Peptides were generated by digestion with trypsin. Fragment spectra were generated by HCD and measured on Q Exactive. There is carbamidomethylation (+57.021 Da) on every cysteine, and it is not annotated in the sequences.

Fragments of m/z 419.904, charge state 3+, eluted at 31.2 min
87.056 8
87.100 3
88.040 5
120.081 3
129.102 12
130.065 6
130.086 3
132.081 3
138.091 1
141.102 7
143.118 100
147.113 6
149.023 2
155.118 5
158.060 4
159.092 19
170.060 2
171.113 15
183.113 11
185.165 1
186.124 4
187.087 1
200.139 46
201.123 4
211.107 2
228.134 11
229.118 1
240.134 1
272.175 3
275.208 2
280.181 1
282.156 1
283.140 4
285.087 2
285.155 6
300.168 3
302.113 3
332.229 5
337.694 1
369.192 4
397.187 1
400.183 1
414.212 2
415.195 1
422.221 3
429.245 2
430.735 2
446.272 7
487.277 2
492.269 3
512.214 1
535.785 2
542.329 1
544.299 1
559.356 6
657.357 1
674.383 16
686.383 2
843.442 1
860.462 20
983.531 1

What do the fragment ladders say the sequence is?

The precursor ion (m/z 419.904, charge 3+) has a neutral mass of 1256.690 Da.

Starting from water plus a proton (19.018), the y series reads from the C-terminus:
y1 147.113: +128.095 = K
y2 275.208: +128.095 = K
y3 332.229: +57.021 = G
y4 446.272: +114.043 = N
y5 559.356: +113.084 = L/I
y6 674.383: +115.027 = D
y7 860.462: +186.079 = W
What remains between the final y ion and the whole peptide (MH+)? 397.24 = unidentified residues

b series (read from the N-terminus; start 1.007, a proton):
b2 171.113: +170.106 = perhaps A + V, or G + L/I (order unknown)
b3 285.155: +114.042 = N

Across the two ladders, b 285.155 to the complement of y 860.462: 113.09 = L/I

Reading, N- to C-terminus: <170.106>NLWDLNGKK (unresolved stretches are given as masses). Any L could be I.

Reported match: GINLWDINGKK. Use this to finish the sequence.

- GI: calculated 170.106, observed 170.106
Whole peptide: calculated 1256.688 Da, measured 1256.690.

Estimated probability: 0.99
Annotated peaks: 143.12 [a2], 200.14 [int. IN-28], 860.46 [y7], 159.09 [imm(W)], 674.38 [y6], 171.11 [b2], 129.10 [y1-18], 228.13 [int. IN], 87.06 [imm(N)], 446.27 [y4], 147.11 [y1], 559.36 [y5], 285.16 [b3], 88.04 [imm(D)], 332.23 [y3], 201.12 [int. DI-28], 186.12 [int. GK], 302.11 [int. WD], 130.09 [y1-17], 300.17 [int. NGK], 422.22 [y7-17^2+], 429.25 [y4-17], 430.74 [y7^2+], 414.21 [int. NLW], 275.21 [y2], 535.79 [y9-17^2+], 487.28 [y8^2+], 415.20 [int. LWD], 843.44 [y7-17], 657.36 [y6-17], 544.30 [y9^2+], 400.18 [int. DING], 337.69 [y6^2+], 280.18 [y5^2+], 229.12 [int. DI], 542.33 [y5-17]